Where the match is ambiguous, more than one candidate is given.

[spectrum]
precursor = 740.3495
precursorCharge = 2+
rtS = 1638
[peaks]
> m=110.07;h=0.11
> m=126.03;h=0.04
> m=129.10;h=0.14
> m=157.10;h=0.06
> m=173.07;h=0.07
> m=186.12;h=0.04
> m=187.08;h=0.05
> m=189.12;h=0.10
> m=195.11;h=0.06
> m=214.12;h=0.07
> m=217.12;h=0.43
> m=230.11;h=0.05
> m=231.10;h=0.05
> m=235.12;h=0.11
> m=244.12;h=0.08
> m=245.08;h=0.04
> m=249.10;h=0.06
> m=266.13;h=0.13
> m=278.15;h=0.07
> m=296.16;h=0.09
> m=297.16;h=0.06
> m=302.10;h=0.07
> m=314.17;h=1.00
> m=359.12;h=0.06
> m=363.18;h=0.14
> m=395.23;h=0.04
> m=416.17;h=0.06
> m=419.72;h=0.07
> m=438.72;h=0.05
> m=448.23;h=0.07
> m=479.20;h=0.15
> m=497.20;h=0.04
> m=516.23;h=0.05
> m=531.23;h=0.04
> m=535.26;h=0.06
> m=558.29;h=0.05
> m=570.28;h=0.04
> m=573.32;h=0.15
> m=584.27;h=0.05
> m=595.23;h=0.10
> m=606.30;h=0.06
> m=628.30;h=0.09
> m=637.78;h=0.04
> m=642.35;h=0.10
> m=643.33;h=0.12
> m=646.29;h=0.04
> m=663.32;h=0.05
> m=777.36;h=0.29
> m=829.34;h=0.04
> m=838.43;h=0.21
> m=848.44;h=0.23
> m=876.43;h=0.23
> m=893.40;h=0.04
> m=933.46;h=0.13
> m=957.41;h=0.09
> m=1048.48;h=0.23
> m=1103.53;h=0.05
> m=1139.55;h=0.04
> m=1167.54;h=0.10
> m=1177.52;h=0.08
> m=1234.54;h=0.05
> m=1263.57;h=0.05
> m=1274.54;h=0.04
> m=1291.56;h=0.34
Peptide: RYGASAGNVGDEGGVA - 99%
PTMs: none | Error: +6.4 ppm | Explained intensity: 35% | Cleavages seen: 11 of 15 | Species: Saccharomyces cerevisiae | Neutral mass: 1478.684 Da | Cleavage: one end was not made by the enzyme | Order not fixed by the main ion series: R1-A4, V15-A16
Peaks accounted for: y2 (189.12); b4 (448.23); b5 (535.26); b6 (606.30); b7 (663.32); b8 (777.36); b9 (876.43); b9^2+ (438.72); b10 (933.46); b11 (1048.48); b12 (1177.52); b13 (1234.54); b14 (1291.56); b14^2+ (646.29); b11-NH3^2+ (516.23); b14-NH3 (1274.54); b14-NH3^2+ (637.78); a9 (848.44); a14 (1263.57); internal GGV (214.12); internal ASA (230.11); internal GDE (302.10); internal GDEG (359.12)

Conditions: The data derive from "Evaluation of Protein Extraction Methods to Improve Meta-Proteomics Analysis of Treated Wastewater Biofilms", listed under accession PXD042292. Protease: trypsin. Instrument used: Q Exactive HF.